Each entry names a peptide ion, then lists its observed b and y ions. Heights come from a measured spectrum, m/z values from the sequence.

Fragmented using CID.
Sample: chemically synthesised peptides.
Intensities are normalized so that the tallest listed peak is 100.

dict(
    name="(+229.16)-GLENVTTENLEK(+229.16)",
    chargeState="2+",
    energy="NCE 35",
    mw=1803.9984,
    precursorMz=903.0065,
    mass=np.array([287.192,376.276,400.276,505.318,529.318,618.402,643.361,732.445,742.430,843.477,861.488,944.525,962.536,1063.583,1073.568,1162.652,1187.611,1276.695,1300.695,1405.737,1429.737,1518.821]),
    height=np.array([12,49,21,29,50,21,78,60,64,41,28,16,44,100,41,24,27,48,22,19,43,5]),
    ann=["b1","y1","b2","y2","b3","y3","b4","y4","b5","b6","y5","b7","y6","y7","b8","y8","b9","y9","b10","y10","b11","y11"]
)

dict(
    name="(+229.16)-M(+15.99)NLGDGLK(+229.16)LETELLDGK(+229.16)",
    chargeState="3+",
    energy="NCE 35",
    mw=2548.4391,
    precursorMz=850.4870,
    mass=np.array([433.297,548.324,661.354,708.918,773.439,774.492,776.381,802.487,823.963,887.540,888.484,945.053,973.564,1001.568,1004.583,1059.082,1087.593]),
    height=np.array([67,13,13,13,13,13,33,7,47,53,67,13,13,13,13,100,13]),
    ann=["y2","y3","b4","b9++","b10++","y5","b5","y10++","b11++","y12++","b12++","y13++","y14++","b14++","y7","b15++","b16++"]
)

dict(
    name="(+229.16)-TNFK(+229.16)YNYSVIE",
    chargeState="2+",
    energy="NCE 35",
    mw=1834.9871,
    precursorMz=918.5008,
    mass=np.array([331.218,445.261,556.829,592.329,613.850,695.382,696.374,738.898,788.432,844.974,887.415,949.587,1112.651,1226.693,1244.672,1389.757,1391.741,1476.789,1505.784,1575.857]),
    height=np.array([1,1,3,2,10,14,17,47,87,100,2,3,3,3,2,2,2,1,2,1]),
    ann=["b1","b2","b5++","b3","b6++","b7++","y9++","b8++","b9++","b10++","y7","b4","b5","b6","y8","b7","y9","b8","y10","b9"]
)

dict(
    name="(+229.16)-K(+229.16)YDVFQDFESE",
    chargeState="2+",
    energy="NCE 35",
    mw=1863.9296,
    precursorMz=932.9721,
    mass=np.array([556.331,587.428,620.361,677.874,750.491,751.408,754.289,815.930,859.445,865.518,901.357,964.587,1000.426,1111.655,1239.714,1354.741,1501.809]),
    height=np.array([5,4,12,100,4,25,2,74,27,27,3,8,2,7,5,5,2]),
    ann=["b5++","b1","b6++","b7++","b2","b8++","y6","b9++","b10++","b3","y7","b4","y8","b5","b6","b7","b8"]
)

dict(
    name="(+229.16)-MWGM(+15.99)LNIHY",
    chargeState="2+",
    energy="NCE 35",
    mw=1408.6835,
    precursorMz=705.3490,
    mass=np.array([273.637,319.140,361.211,432.224,525.247,546.267,547.290,604.311,614.812,659.351,751.347,863.408,864.431,978.474,1049.487,1091.558]),
    height=np.array([3,39,5,7,2,22,9,3,100,3,13,3,10,28,4,88]),
    ann=["y4++","y2","b1","y3","y8++","y4","b2","b3","b8++","y5","b4","y7","b5","b6","y8","b7"]
)

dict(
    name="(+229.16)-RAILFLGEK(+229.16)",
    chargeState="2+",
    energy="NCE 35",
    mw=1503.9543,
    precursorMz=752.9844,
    mass=np.array([376.276,386.271,411.750,415.776,457.308,472.318,500.829,505.318,562.340,565.350,570.393,675.424,683.477,822.492,830.545,935.576,943.629,1000.651,1048.660,1119.698,1129.693]),
    height=np.array([100,23,1,27,2,2,6,24,39,4,9,51,17,21,22,20,14,13,15,48,80]),
    ann=["y1","b1","y5++","b5++","b2","b6++","b7++","y2","y3","b8++","b3","y4","b4","y5","b5","y6","b6","b7","y7","y8","b8"]
)